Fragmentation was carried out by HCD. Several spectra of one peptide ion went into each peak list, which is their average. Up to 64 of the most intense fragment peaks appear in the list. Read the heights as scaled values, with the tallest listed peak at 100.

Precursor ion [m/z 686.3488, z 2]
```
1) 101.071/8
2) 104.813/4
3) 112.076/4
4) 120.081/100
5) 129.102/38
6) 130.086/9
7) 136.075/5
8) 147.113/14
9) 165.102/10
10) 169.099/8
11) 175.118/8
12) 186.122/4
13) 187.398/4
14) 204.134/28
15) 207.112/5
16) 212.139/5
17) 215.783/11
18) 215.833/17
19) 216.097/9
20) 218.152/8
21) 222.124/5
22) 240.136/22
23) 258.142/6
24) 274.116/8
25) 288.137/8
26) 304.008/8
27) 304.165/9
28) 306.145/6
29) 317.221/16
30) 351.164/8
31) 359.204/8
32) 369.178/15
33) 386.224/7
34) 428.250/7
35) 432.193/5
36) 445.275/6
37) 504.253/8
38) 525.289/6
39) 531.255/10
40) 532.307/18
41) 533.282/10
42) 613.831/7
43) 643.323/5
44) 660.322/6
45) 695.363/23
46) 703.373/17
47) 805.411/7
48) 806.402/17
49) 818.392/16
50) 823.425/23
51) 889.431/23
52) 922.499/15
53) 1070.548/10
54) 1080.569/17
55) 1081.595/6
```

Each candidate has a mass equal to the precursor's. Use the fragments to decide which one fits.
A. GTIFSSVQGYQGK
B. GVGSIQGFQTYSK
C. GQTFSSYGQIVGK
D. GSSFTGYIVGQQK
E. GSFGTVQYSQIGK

E
Matched fragment ions of the b and y series: 2 for A, 1 for B, 2 for C, 1 for D and 9 for E.

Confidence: very high
Fragment assignments:
- Imm-Q, 101.071
- Imm-F, 120.081
- y1-H2O, 129.102
- y1-NH3, 130.086
- Imm-Y, 136.075
- y1, 147.113
- y2-H2O, 186.122
- y2, 204.134
- int(SQ), 216.097
- int(GTV-H2O), 240.136
- int(GTV), 258.142
- b3-H2O, 274.116
- int(FGT-H2O), 288.137
- int(FGT), 306.145
- y3, 317.221
- y4-NH3, 428.250
- b5-H2O, 432.193
- y4, 445.275
- b6-H2O, 531.255
- y5, 532.307
- y6, 695.363
- y7-H2O, 805.411
- y7-NH3, 806.402
- y7, 823.425
- y8, 922.499
- y10, 1080.569